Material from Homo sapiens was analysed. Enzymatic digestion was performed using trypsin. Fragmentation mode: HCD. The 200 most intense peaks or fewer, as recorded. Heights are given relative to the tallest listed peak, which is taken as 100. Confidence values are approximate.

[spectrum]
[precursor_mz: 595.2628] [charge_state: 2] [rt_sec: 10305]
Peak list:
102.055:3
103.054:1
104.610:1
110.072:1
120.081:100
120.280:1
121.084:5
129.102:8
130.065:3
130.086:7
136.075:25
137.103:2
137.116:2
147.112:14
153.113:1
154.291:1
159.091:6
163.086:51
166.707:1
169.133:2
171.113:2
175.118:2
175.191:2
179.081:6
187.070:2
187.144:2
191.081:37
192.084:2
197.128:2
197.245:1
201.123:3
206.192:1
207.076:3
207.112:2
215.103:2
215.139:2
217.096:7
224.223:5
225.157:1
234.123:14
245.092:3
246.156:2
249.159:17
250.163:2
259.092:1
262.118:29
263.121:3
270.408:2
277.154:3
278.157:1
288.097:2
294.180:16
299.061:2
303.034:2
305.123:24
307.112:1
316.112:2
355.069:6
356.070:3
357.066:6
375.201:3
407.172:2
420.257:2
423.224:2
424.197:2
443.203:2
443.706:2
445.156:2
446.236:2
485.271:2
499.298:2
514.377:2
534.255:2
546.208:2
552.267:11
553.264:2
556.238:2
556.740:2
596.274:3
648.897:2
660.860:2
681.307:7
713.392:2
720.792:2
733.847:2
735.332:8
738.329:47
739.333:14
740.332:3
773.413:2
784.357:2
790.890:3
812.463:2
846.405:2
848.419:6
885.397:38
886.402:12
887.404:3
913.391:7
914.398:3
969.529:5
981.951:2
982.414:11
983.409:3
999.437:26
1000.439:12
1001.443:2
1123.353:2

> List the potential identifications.
1. (+43.01)-FNFGEEEFK, high, 99%

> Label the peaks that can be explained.
102.055 (imm(E)), 120.081 (imm(F)), 121.084 (imm(F) 13C), 129.102 (y1-H2O), 130.086 (y1-NH3), 147.112 (y1), 163.086 (a1), 187.070 (int. GE), 191.081 (b1), 192.084 (b1 13C), 234.123 (int. NF-CO), 259.092 (int. EE), 262.118 (int. NF), 263.121 (int. NF 13C), 277.154 (y2-NH3), 288.097 (b2-NH3), 294.180 (y2), 305.123 (b2), 316.112 (int. GEE), 423.224 (y3), 424.197 (a3), 443.203 (y7(2+)), 443.706 (y7(2+) 13C), 445.156 (int. GEEE), 534.255 (y4-H2O), 552.267 (y4), 681.307 (y5), 738.329 (y6), 739.333 (y6 13C), 740.332 (y6 13C2), 885.397 (y7), 886.402 (y7 13C), 887.404 (y7 13C2), 982.414 (y8-NH3), 983.409 (y8-NH3 13C), 999.437 (y8), 1000.439 (y8 13C), 1001.443 (y8 13C2)

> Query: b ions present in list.
b1 and b2.

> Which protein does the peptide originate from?
ATP-dependent RNA helicase DDX1 (DDX1, Q92499), residues 240 to 248.

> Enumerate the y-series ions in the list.
y1, y2, y3, y4, y5, y6, y7 and y8.

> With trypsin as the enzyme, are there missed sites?
Zero missed sites.